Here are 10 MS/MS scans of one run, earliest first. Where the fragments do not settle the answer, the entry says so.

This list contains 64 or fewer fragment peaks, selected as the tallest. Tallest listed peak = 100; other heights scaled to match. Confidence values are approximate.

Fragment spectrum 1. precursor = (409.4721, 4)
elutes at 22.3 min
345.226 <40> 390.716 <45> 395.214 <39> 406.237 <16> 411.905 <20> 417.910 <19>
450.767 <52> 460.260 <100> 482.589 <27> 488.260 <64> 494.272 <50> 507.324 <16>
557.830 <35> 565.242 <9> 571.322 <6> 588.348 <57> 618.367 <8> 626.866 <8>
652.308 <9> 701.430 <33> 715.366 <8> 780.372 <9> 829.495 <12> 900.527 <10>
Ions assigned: 345.226 [y3] | 395.214 [y14^4] | 406.237 [y7-H2O^2] | 417.910 [y11^3] | 450.767 [y8^2] | 460.260 [y4] | 494.272 [y13^3] | 557.830 [y10^2] | 565.242 [internal PNDHT] | 571.322 [y5-NH3] | 588.348 [y5] | 701.430 [y6] | 829.495 [y7] | 900.527 [y8]
Candidates, best first:
1) GPNDHTIAQIKDAVR: almost certain, 99%

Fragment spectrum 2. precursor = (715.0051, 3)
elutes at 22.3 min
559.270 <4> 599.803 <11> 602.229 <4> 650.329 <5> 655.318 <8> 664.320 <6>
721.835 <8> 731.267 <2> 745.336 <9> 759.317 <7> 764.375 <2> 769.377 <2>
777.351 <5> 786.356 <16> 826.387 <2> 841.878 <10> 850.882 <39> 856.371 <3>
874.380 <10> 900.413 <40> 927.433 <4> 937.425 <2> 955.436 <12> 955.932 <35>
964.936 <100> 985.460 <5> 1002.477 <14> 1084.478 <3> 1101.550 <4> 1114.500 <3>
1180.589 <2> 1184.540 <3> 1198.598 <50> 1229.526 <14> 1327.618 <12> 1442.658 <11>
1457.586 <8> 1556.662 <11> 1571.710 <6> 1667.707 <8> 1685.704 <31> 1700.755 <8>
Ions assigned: 559.270 [y5] | 599.803 [y11^2] | 655.318 [y12-H2O^2] | 664.320 [y12^2] | 721.835 [y13^2] | 745.336 [y7] | 777.351 [y14-H2O^2] | 786.356 [y14^2] | 841.878 [y15-H2O^2] | 850.882 [y15^2] | 856.371 [y8-H2O] | 874.380 [y8] | 900.413 [y16^2] | 955.932 [y17-H2O^2] | 964.936 [y17^2] | 985.460 [y9-NH3] | 1002.477 [y9] | 1101.550 [y10] | 1180.589 [y11-H2O] | 1198.598 [y11] | 1442.658 [y13] | 1571.710 [y14] | 1700.755 [y15]
Candidates, best first:
1) TIEVEEDEPVKEGEEGEPK: almost certain, 99%

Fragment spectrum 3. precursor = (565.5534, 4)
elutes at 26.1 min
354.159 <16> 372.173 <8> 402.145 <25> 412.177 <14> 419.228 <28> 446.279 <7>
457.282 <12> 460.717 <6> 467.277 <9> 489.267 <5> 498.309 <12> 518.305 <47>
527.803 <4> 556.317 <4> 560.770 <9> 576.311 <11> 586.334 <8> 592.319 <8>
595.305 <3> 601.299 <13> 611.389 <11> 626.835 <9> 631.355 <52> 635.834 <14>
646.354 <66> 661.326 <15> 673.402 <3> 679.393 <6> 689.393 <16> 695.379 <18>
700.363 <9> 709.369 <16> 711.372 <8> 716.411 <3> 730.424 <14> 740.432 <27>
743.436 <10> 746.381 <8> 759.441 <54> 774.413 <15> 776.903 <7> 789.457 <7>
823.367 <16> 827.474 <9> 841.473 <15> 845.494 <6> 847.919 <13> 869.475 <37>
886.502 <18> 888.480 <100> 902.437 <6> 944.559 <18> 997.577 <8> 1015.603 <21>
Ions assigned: 498.309 [b4] | 527.803 [b9^2] | 592.319 [b10^2] | 611.389 [b5] | 626.835 [b11-H2O^2] | 635.834 [b11^2] | 679.393 [y6] | 700.363 [b12-H2O^2] | 709.369 [b12^2] | 740.432 [b6] | 847.919 [b14^2] | 869.475 [b7] | 997.577 [b8]
Candidates, best first:
1) LRVELEEKGESFYNPHIAK: almost certain, 99%

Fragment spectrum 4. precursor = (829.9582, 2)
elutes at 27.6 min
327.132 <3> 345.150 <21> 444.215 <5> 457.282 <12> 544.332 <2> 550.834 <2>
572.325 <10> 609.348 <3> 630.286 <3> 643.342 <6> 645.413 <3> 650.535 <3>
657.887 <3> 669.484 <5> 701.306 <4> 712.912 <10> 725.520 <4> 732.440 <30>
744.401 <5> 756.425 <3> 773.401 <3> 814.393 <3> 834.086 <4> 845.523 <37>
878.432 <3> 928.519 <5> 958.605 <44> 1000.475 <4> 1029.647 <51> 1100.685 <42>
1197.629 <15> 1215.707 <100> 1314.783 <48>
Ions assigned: 327.132 [b3-H2O] | 444.215 [b4] | 550.834 [y10^2] | 645.413 [y5] | 657.887 [y12^2] | 701.306 [b7] | 712.912 [y13-H2O^2] | 732.440 [y6] | 814.393 [b8] | 845.523 [y7] | 958.605 [y8] | 1029.647 [y9] | 1100.685 [y10] | 1215.707 [y11] | 1314.783 [y12]
Candidates, best first:
1) SEQVDAALLSTQLKR: almost certain, 99%

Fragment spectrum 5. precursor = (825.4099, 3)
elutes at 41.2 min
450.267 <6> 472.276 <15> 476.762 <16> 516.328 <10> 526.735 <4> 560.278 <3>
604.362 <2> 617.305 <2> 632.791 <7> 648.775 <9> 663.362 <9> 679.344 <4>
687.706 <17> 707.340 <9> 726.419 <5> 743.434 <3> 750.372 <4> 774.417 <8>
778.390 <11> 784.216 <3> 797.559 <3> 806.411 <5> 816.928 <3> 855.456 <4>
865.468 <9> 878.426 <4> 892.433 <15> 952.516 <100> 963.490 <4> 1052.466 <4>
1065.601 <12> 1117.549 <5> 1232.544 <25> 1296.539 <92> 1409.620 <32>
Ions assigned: 450.267 [y4] | 476.762 [y8^2] | 516.328 [b4] | 526.735 [b8^2] | 648.775 [b10^2] | 663.362 [b5] | 707.340 [internal PEYLGF] | 726.419 [y6] | 778.390 [b6] | 855.456 [y7] | 892.433 [b7] | 952.516 [y8] | 1052.466 [b8] | 1065.601 [y9] | 1232.544 [b10-CH4SO] | 1296.539 [b10] | 1409.620 [b11]
Candidates, best first:
1) RVFIM(ox)DNC(cam)EDIIPEYLGFVK: almost certain, 99%

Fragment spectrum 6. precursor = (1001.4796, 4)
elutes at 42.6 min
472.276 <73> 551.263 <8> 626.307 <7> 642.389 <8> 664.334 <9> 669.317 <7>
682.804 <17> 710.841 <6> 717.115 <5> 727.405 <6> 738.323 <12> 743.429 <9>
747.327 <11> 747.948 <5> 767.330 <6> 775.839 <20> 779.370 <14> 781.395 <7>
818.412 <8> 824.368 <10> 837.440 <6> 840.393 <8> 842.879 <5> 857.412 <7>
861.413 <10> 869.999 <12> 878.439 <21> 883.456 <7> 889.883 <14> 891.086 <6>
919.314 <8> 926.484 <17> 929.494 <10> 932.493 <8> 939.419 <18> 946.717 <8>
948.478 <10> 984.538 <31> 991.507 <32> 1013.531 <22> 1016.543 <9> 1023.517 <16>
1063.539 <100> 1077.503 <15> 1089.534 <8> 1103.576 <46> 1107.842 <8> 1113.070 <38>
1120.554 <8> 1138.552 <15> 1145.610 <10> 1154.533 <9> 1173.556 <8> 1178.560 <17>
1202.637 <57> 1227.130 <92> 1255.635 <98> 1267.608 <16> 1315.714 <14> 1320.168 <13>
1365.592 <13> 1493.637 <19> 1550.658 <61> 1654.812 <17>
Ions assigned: 472.276 [y4] | 642.389 [y6] | 682.804 [b13^2] | 738.323 [b14-H2O^2] | 743.429 [y7] | 747.327 [b14^2] | 767.330 [b15-NH3^2] | 775.839 [b15^2] | 818.412 [y22^3] | 824.368 [b16^2] | 837.440 [y23^3] | 861.413 [b8] | 889.883 [b17^2] | 929.494 [y8] | 939.419 [b18^2] | 948.478 [y17^2] | 1016.543 [y9] | 1063.539 [y19^2] | 1077.503 [b10] | 1103.576 [y10] | 1113.070 [y20^2] | 1202.637 [y11] | 1227.130 [y22^2] | 1255.635 [y23^2] | 1315.714 [y12] | 1320.168 [y24^2] | 1493.637 [b14] | 1550.658 [b15]
Candidates, best first:
1) GKEMSKAESETGEEGPMVTESDIQHIVSSWTGIPVEK: highly likely, 90%

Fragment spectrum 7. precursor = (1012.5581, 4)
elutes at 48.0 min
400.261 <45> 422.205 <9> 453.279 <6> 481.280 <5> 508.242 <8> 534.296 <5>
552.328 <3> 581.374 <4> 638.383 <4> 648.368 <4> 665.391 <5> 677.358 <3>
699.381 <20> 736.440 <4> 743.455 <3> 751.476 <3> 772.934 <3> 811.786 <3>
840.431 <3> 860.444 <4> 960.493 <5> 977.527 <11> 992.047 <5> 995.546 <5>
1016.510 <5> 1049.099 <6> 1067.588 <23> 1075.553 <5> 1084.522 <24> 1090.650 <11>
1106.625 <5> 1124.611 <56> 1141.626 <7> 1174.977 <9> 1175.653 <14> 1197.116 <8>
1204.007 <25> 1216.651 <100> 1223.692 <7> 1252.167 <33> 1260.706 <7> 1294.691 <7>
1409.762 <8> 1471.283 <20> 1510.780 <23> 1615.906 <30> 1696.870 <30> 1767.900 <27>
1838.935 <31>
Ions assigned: 400.261 [y3] | 422.205 [b5-NH3] | 481.280 [internal PGVNI] | 508.242 [b6-H2O] | 534.296 [y10^2] | 699.381 [y6] | 772.934 [b15^2] | 840.431 [y16-NH3^2] | 992.047 [b20^2] | 1067.588 [y10] | 1106.625 [b11] | 1124.611 [y11] | 1216.651 [y24^2] | 1223.692 [y12] | 1252.167 [y25^2] | 1260.706 [b25-NH3^2] | 1294.691 [y13] | 1409.762 [y14] | 1471.283 [y29^2] | 1510.780 [y15] | 1615.906 [b16] | 1696.870 [y16] | 1767.900 [y17] | 1838.935 [y18]
Candidates, best first:
1) GPNGLSPEILKPDLIAPGVNILAAWTDAVGPTGLPSDPRK: highly likely, 90%

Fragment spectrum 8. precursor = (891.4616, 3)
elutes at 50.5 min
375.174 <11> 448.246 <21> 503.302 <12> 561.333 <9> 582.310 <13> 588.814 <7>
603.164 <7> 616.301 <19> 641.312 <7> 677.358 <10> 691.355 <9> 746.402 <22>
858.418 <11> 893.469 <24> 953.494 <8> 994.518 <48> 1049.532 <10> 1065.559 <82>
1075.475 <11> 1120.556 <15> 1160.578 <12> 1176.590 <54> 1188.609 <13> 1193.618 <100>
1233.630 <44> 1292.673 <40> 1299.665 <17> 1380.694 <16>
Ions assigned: 448.246 [y4] | 503.302 [b4] | 561.333 [y5] | 746.402 [y7] | 893.469 [y8] | 994.518 [y9] | 1065.559 [y10] | 1176.590 [y11-NH3] | 1193.618 [y11] | 1233.630 [b10] | 1292.673 [y12] | 1380.694 [b11]
Candidates, best first:
1) VFKQPNYLENFVQATFNALTAEK: highly likely, 90%

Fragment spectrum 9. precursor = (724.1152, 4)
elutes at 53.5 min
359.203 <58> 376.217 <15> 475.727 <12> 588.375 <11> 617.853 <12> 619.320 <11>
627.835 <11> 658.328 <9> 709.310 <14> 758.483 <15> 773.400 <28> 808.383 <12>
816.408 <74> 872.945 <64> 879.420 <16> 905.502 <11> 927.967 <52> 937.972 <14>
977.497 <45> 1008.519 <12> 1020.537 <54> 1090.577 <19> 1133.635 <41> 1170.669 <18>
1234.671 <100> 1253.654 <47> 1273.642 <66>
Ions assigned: 709.310 [b6] | 808.383 [b7] | 816.408 [y13^2] | 872.945 [y14^2] | 879.420 [b8] | 927.967 [y15-H2O^2] | 977.497 [y8] | 1090.577 [y9] | 1253.654 [y10]
Candidates, best first:
1) YTDESLVAAAQLSYQYISDRFLPDK: highly likely, 90%

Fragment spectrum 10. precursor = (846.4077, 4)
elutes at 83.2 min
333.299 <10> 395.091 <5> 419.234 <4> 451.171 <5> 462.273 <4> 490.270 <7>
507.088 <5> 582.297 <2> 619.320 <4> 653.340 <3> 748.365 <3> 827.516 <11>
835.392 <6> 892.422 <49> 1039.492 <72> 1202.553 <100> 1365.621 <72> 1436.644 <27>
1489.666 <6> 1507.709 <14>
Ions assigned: 462.273 [a5] | 490.270 [b5] | 653.340 [b6] | 1202.553 [b11] | 1365.621 [y23^2]
Candidates, best first:
1) ALAAYYFGSEEAMIRLDMSEFMERHTVSK: about even, 60%
2) none of these: about even, 40%

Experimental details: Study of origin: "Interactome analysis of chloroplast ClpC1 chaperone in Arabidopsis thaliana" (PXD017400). The origin of the sample is Arabidopsis thaliana. Protease: trypsin. MS/MS acquired on Q Exactive.